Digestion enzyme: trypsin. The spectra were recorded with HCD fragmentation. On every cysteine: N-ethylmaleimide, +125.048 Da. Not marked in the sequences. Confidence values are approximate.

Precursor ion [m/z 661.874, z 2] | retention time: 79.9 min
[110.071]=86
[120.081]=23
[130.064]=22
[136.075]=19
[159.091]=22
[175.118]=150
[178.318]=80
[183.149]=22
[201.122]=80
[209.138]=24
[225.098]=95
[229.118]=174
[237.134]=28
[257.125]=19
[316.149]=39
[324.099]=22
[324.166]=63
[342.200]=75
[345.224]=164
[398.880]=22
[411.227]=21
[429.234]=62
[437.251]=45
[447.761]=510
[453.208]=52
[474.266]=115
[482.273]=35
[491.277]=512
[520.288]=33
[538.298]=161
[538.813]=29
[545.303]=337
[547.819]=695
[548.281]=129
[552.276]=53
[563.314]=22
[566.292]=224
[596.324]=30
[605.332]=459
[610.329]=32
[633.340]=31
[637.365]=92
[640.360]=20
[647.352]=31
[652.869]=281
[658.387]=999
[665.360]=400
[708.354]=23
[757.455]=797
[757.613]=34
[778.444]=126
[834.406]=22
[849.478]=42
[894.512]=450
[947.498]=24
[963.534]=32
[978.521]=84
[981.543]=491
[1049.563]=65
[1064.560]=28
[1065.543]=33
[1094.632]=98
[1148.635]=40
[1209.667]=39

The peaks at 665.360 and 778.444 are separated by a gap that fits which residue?
The observed gap, 113.084, agrees with the residue mass of leucine or isoleucine (L/I), 113.084.

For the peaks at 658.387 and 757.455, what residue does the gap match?
The gap equals 99.068 and corresponds to valine (V), which has a residue mass of 99.068.

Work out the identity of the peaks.
- y1 +R, 175.12
- y3 +AV, 345.22
- y4 +E, 474.27
- y5 +A, 545.30
- y6 +L, 658.39
- y7 +V, 757.46
- y8 +H, 894.51
- y8²⁺, 447.76
- y9 +S, 981.54
- y9²⁺, 491.28
- y10 +I, 1094.63
- y10²⁺, 547.82
- y11 +D, 1209.67
- y11²⁺, 605.33
- b2 +ID, 229.12
- b3 +I, 342.20
- b4 +S, 429.23
- b5 +H, 566.29
- b6 +V, 665.36
- b7 +L, 778.44
- b8 +A, 849.48
- b9 +E, 978.52
- b10 +A, 1049.56
- b11 +V, 1148.64
- y9-H2O, 963.53
- y9-H2O²⁺, 482.27
- y10-H2O²⁺, 538.81
- y11-H2O²⁺, 596.32
- b4-H2O, 411.23
- b5-H2O, 548.28
- b6-H2O, 647.35
- a2, 201.12
- a5, 538.30
- a6, 637.37
- prec-H2O²⁺, 652.87
- internal HV-CO, 209.14
- internal SH, 225.10
- internal HV, 237.13
- internal DIS, 316.15
- internal SHV, 324.17
- internal ISHV, 437.25
- internal DISH, 453.21
- imm H, 110.07

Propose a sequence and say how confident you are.
IDISHVLAEAVR
ID confidence: 99%
Other contenders: none

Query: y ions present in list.
y1, y3, y4, y5, y6, y7, y8, y9, y10 and y11.

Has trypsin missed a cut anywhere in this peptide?
No.

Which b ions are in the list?
b2, b3, b4, b5, b6, b7, b8, b9, b10 and b11.